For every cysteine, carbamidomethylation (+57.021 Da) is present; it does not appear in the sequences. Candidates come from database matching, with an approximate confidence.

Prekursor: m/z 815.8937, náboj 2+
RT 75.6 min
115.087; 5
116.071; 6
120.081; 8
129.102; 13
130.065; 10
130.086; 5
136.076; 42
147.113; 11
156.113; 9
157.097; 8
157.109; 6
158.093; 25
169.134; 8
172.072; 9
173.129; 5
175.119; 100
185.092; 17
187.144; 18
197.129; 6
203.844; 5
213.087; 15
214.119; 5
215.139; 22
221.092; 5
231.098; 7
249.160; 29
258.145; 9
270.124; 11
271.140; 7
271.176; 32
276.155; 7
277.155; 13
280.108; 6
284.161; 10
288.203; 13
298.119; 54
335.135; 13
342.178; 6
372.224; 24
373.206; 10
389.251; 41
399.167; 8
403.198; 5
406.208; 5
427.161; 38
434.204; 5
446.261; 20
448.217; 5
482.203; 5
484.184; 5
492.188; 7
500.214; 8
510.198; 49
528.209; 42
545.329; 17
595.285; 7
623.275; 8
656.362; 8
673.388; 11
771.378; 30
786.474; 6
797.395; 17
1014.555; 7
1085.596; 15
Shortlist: {"SPVLENEIMMNPEK": "35%", "another sequence or form": "65%"}
Measured neutral mass: 1629.773 Da
Interpreted peaks:
115.087; 5 ?
116.071; 6 ?
120.081; 8 ?
129.102; 13 y1-18
130.065; 10 ?
130.086; 5 y1-17
136.076; 42 ?
147.113; 11 y1
156.113; 9 ?
157.097; 8 a2
157.109; 6 ?
158.093; 25 ?
169.134; 8 ?
172.072; 9 ?
173.129; 5 ?
175.119; 100 ?
185.092; 17 b2
187.144; 18 ?
197.129; 6 ?
203.844; 5 ?
213.087; 15 ?
214.119; 5 ?
215.139; 22 ?
221.092; 5 ?
231.098; 7 ?
249.160; 29 ?
258.145; 9 y2-18
270.124; 11 ?
271.140; 7 ?
271.176; 32 ?
276.155; 7 y2
277.155; 13 ?
280.108; 6 ?
284.161; 10 b3
288.203; 13 ?
298.119; 54 ?
335.135; 13 ?
342.178; 6 ?
372.224; 24 ?
373.206; 10 y3
389.251; 41 ?
399.167; 8 ?
403.198; 5 ?
406.208; 5 ?
427.161; 38 ?
434.204; 5 ?
446.261; 20 ?
448.217; 5 ?
482.203; 5 ?
484.184; 5 ?
492.188; 7 ?
500.214; 8 ?
510.198; 49 ?
528.209; 42 ?
545.329; 17 ?
595.285; 7 ?
623.275; 8 ?
656.362; 8 ?
673.388; 11 ?
771.378; 30 ?
786.474; 6 ?
797.395; 17 ?
1014.555; 7 ?
1085.596; 15 ?

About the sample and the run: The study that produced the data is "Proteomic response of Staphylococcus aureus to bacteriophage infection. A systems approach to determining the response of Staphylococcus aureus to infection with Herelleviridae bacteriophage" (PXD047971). Source species: Staphylococcus aureus. Cells were lysed with lysostaphin and deoxycholate, reduced with TCEP, alkylated with chloroacetamide, precipitated with chloroform-methanol, digested with trypsin and desalted on C18. Analysis was by nanoLC reversed-phase C18 on a Q Exactive HF-X with nano-ESI. Sample conditions: strain: SA191REV (sequence type 239); material: cells; medium: LB. Protease used: trypsin.